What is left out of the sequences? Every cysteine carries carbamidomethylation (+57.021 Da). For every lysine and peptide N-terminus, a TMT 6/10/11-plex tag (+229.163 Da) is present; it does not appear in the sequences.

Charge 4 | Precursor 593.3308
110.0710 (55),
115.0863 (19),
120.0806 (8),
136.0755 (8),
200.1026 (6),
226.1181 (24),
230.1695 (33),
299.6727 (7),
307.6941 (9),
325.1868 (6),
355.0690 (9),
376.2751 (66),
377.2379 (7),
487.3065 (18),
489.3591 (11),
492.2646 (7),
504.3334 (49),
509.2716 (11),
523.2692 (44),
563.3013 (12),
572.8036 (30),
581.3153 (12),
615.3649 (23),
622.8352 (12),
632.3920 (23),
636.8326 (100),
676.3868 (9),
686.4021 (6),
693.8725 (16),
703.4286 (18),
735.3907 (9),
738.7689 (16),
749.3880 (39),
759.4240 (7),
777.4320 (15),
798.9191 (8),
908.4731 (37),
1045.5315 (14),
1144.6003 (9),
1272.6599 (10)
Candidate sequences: {"FDALTMHVQPQVAAQQK": "99%"}
Modifications: only the fixed ones
Chemical formula: C100[13C]8H174N26[15N]2O29S
Mass error: +0.4 ppm
Explained intensity: 83%
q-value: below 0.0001
From protein: Villin-1 (Vil1, Q62468)
Protein positions: 375-391
Measured neutral mass: 2369.294 Da
Peak identities: 110.0710 is imm. H, 120.0806 is imm. F, 200.1026 is int AQ, 226.1181 is int QP, 230.1695 is intact tag, 325.1868 is int VQP, 376.2751 is y1, 377.2379 is b1, 487.3065 is y2-NH3, 492.2646 is b2, 504.3334 is y2, 523.2692 is b7^2, 563.3013 is b3, 572.8036 is b8^2, 615.3649 is y3-NH3, 632.3920 is y3, 636.8326 is b9^2, 676.3868 is b4, 686.4021 is y4-NH3, 703.4286 is y4, 749.3880 is b11^2, 759.4240 is b5-H2O, 777.4320 is b5, 798.9191 is b12^2, 908.4731 is b6, 1045.5315 is b7, 1144.6003 is b8, 1272.6599 is b9

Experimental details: The sample material stems from Mus musculus. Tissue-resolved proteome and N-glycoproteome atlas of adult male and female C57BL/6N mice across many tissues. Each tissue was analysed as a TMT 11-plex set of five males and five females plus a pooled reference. Conditions of this sample: strain: C57BL/6N; sex: male and female mixed in TMT set. Protease used: trypsin. Fragment spectra were generated by HCD and measured on Orbitrap Exploris 240.